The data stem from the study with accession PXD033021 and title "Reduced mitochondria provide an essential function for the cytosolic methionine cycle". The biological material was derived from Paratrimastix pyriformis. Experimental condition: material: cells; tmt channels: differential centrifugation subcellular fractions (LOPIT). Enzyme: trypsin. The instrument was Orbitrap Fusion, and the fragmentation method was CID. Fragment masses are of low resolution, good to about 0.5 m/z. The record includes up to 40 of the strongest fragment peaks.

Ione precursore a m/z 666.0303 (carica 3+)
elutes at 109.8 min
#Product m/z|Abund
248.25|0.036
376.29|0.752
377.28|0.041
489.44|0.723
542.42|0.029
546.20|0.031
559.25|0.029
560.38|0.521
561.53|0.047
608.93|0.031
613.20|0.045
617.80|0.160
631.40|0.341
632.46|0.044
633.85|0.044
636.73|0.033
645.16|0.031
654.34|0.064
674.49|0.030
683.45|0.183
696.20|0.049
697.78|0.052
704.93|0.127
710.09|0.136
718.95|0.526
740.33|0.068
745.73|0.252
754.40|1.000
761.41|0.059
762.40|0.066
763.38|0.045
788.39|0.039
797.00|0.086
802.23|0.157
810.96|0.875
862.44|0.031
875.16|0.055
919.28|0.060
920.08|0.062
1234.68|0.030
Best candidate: NHLGVLEVEDQMAALK[TMT6plex] [99%]
Modified residues: a TMT 6/10/11-plex tag on K16
Elemental formula: C84[13C]4H147N22[15N]O27S
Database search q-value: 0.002
Measured neutral mass: 1995.069 Da
Residues whose order the peaks leave open: N1-G4, V5-V8, E9-Q11
Peak labels:
y1	376.29
y1 M+1	377.28
y2	489.44
y3-H2O	542.42
y3	560.38
y3 M+1	561.53
b11(2+) or y9(2+)	617.80
y4	631.40
y4 M+1	632.46
b12-H2O(2+)	674.49
b12(2+)	683.45
b13-H2O(2+)	710.09
b13(2+)	718.95
b14-H2O(2+) or b14-NH3(2+)	745.73
b14(2+)	754.40
y5	762.40
y12(2+)	788.39
b15-H2O(2+) or b15-NH3(2+)	802.23
b15(2+)	810.96
b8	862.44
b11	1234.68